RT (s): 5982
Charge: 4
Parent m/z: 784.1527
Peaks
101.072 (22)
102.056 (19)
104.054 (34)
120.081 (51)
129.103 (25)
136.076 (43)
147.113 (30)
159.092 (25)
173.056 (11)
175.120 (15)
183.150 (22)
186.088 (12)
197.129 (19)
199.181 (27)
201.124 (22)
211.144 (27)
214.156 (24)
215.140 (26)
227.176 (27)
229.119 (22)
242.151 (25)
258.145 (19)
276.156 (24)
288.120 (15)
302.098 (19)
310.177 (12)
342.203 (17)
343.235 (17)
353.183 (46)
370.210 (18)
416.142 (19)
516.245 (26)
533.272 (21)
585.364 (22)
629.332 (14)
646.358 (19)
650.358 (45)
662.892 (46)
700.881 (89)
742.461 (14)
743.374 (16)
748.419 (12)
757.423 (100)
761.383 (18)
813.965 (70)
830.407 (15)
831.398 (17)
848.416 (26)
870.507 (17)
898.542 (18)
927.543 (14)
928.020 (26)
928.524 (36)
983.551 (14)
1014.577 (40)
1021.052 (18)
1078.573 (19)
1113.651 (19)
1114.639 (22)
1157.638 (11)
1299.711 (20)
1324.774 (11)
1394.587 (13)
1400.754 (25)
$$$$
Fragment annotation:
147.113  y(1)
276.156  y(2)
585.364  y(5)
927.543  y(7)
1014.577  y(8)
1113.651  y(9)
1299.711  y(11)
650.358  y(11)^2
1400.754  y(12)
700.881  y(12)^2
757.423  y(13)^2
813.965  y(14)^2
870.507  y(15)^2
928.020  y(16)^2
1021.052  y(18)^2
242.151  b(2)
370.210  b(3)
533.272  b(4)
646.358  b(5)
761.383  b(6)
848.416  b(7)
1394.587  b(12)
129.103  y(1)-H2O
258.145  y(2)-H2O
748.419  y(13)-H2O^2
353.183  b(3)-NH3
516.245  b(4)-NH3
629.332  b(5)-NH3
743.374  b(6)-H2O
830.407  b(7)-H2O
101.072  a(1)
214.156  a(2)
183.150  int. PL-CO
197.129  int. LT-H2O
199.181  int. LL-CO
201.124  int. LD-CO
211.144  int. PL
215.140  int. LT
227.176  int. LL
229.119  int. LD
288.120  int. TGE
302.098  int. GED
342.203  int. DLL
416.142  int. NGED
102.056  imm. E
104.054  imm. M
136.076  imm. Y
159.092  imm. W
928.524  y(16)^2 13C
Hits:
* QIQYLDSMNGEDLLLTGEVSWRPLVEK [99%]
Elemental formula: C139H221N35O45S | Calculated mass: 3132.5802 Da | Precursor error: +0.5 ppm | Protein match: Ubiquinol-cytochrome c reductase complex assembly factor 1 (UQCC1, Q9NVA1) | Residues: 255-281 | Organism: Homo sapiens | Observed mass: 3132.582 Da

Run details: Species sampled: Homo sapiens. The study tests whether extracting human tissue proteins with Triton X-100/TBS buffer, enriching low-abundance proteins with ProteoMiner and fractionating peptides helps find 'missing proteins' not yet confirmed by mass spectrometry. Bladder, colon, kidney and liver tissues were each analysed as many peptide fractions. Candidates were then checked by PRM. Conditions of this sample: material: kidney tissue; method: LC-MS/MS, Q Exactive HF. Digest: trypsin. The method of fragmentation was HCD.